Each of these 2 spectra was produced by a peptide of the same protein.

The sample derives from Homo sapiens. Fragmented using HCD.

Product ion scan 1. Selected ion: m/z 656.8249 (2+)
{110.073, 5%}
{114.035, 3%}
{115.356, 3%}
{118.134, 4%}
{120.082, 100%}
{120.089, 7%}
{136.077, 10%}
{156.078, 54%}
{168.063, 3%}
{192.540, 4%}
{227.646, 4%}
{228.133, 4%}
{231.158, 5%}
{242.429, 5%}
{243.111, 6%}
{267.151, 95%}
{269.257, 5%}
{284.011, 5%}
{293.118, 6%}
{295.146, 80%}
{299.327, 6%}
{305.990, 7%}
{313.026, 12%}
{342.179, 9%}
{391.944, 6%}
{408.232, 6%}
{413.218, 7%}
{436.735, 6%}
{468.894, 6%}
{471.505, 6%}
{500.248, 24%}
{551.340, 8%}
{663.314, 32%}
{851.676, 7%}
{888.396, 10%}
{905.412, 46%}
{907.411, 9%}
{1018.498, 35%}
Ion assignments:
ion	m/z
Imm-F	120.082
a2	267.151
b2	295.146
y1	156.078
y8	905.412
y9	1018.498
y6	663.314
y5	500.248
y8-NH3	888.396
Imm-Y	136.077
y3	342.179
y4	413.218
internal NQ	243.111
b3	408.232
Imm-H	110.073
First choice: FFLNQYSASVH
How sure: 0.99
Alternative assignments: nothing close

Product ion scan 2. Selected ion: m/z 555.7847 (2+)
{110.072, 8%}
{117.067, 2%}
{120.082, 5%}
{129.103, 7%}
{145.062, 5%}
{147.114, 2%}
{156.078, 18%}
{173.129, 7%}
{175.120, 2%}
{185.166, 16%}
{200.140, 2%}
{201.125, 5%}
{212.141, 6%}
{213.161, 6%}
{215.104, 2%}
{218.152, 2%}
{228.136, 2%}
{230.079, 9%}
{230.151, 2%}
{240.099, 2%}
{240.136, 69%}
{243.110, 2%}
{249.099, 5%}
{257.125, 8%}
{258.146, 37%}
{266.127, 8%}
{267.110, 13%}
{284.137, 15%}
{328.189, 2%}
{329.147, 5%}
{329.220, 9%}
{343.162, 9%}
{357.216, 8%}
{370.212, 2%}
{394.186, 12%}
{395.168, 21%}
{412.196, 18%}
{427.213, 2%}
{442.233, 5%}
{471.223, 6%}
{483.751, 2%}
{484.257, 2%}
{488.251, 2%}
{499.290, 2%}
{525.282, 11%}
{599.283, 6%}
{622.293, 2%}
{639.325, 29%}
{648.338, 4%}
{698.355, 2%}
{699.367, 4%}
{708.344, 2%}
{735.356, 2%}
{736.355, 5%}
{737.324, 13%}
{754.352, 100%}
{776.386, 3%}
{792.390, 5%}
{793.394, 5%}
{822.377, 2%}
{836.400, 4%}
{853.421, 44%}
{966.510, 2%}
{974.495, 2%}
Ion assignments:
ion	m/z
y6	754.352
b3-H2O	240.136
y7	853.421
b3	258.146
y5	639.325
y3-NH3	395.168
y3	412.196
y1	156.078
internal LV-CO	185.166
y2	284.137
y2-NH3	267.110
y6-NH3	737.324
y3-H2O	394.186
y4	525.282
a4	329.220
internal DN	230.079
internal DNI	343.162
internal QQ	257.125
Imm-H	110.072
b4	357.216
y2-H2O	266.127
internal SL-CO	173.129
internal LV	213.161
internal DNIQ	471.223
internal SL	201.125
internal LVDN	442.233
b2	145.062
internal VDN	329.147
y7-NH3	836.400
b7	699.367
a2	117.067
y5-NH3	622.293
y7 2+	427.213
internal VD	215.104
y8	966.510
a3	230.151
internal NI	228.136
internal NI-CO	200.140
internal IQQ	370.212
internal LVD	328.189
internal NIQQ	484.257
y8 2+	483.751
First choice: GSLVDNIQQH
How sure: 0.99
Alternative assignments: nothing close

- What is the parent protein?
  Acidic fibroblast growth factor intracellular-binding protein (FIBP, O43427).

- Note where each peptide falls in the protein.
  GSLVDNIQQH (153-162), FFLNQYSASVH (326-336).

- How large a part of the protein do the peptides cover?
  They account for 21 of the protein's 364 residues (6%).